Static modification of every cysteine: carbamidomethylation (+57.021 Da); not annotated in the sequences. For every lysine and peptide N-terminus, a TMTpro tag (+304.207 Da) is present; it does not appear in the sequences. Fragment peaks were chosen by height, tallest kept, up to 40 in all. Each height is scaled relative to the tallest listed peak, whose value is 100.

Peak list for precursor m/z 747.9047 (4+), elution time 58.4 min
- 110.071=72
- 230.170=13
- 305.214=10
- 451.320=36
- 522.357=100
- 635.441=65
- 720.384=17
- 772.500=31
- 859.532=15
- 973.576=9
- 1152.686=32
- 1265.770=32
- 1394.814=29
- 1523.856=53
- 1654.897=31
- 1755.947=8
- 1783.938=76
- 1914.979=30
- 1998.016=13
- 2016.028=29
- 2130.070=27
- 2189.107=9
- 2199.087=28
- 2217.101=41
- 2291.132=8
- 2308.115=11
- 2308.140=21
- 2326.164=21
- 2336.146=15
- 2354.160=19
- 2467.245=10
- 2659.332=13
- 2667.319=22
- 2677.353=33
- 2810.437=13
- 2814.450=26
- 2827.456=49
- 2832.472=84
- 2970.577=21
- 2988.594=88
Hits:
1. TAQDKIEEMEMTNSHLAK, probability 0.99
Formula: C109[13C]21H217N27[15N]6O41S2
Precursor error: +0.6 ppm
Share of listed intensity explained: 75%
Bonds covered: 14 of 17
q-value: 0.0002
From protein: Leucine-rich repeat flightless-interacting protein 2 (Lrrfip2, Q4V7E8)
Protein's organism: Rattus norvegicus
Marked peaks:
mz,ion
110.071,immonium H
305.214,whole tag
451.320,y1
522.357,y2
635.441,y3
720.384,b4
772.500,y4
859.532,y5
973.576,y6
1152.686,b5
1265.770,b6
1394.814,b7
1523.856,b8
1654.897,b9
1755.947,a10
1783.938,b10
1914.979,b11
1998.016,b12-H2O
2016.028,b12
2130.070,b13
2189.107,a14
2199.087,b14-H2O
2217.101,b14
2326.164,a15
2336.146,b15-H2O
2354.160,b15
2467.245,b16
2988.594,precursor

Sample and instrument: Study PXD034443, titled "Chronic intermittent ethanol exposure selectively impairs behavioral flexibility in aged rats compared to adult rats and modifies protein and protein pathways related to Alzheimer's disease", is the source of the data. The sample originates from Rattus norvegicus. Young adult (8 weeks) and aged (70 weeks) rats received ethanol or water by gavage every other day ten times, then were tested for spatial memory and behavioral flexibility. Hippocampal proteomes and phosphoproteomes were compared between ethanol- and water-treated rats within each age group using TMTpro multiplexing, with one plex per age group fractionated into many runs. Sample details: material: hippocampus; time: young adult (8 weeks old at start); tmt mix: ethanol gavage and water gavage rats; fraction: 23. The proteins were cleaved with trypsin. The instrument used was Q Exactive HF.